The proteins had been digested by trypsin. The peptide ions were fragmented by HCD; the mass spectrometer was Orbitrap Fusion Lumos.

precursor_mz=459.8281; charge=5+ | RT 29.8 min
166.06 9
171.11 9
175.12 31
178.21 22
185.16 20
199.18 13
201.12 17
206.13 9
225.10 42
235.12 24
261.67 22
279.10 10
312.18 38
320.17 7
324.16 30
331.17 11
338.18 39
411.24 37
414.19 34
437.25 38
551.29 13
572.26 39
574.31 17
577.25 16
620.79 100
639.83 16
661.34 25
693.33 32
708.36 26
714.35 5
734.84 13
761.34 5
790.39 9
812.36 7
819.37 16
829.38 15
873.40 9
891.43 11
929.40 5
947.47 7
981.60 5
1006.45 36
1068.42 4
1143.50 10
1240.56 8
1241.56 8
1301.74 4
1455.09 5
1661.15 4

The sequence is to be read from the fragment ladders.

Taking the precursor at m/z 459.8281 with its charge of 5+, we get a neutral mass of 2294.104 Da.

y series, C-terminal residue first, counted from water plus a proton (19.018):
y1 175.12: +156.10 = R
y2 312.18: +137.06 = H
y3 411.24: +99.06 = V
y4 574.31: +163.07 = Y
y5 661.34: +87.03 = S
y6 790.39: +129.05 = E
y7 891.43: +101.04 = T
y8 1006.45: +115.02 = D
y9 1143.50: +137.05 = H
y10 1240.56: +97.06 = P
The gap from the last y ion to the whole peptide (MH+) is 1054.55, which corresponds to an unresolved gap

b ladder, starting at 1.007 for a proton, read from the N-terminus:
b2 201.12: +200.11 = possibly L/I + S, or T + V
b3 338.18: +137.06 = H
b4 437.25: +99.07 = V

Given the precursor mass, the b ion at 437.25 and the y ion at 1240.56 break bonds that are 618.31 apart: an unresolved gap

Combined: {200.11}HV{618.31}PHDTESYVHR. These steps give only the mass of each gap.

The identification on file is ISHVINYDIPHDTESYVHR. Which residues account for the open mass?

200.11 Da is IS, whose residues add up to 200.116.
618.31 Da is INYDI, whose residues add up to 618.301.
Whole peptide: calculated 2294.108 Da, measured 2294.104.

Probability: 99%
Interpreted peaks:
ion	m/z
y1	175.12
y2	312.18
y3	411.24
y3^2+	206.13
y4	574.31
y5	661.34
y5^2+	331.17
y6	790.39
y7	891.43
y8	1006.45
y9	1143.50
y9^2+	572.26
y10	1240.56
y10^2+	620.79
y10^3+	414.19
y12^2+	734.84
y14^2+	873.40
b2	201.12
b3	338.18
b4	437.25
b3-H2O	320.17
SH internal	225.10
PH internal	235.12
YD internal	279.10
SHV internal	324.16
y10 M+1	1241.56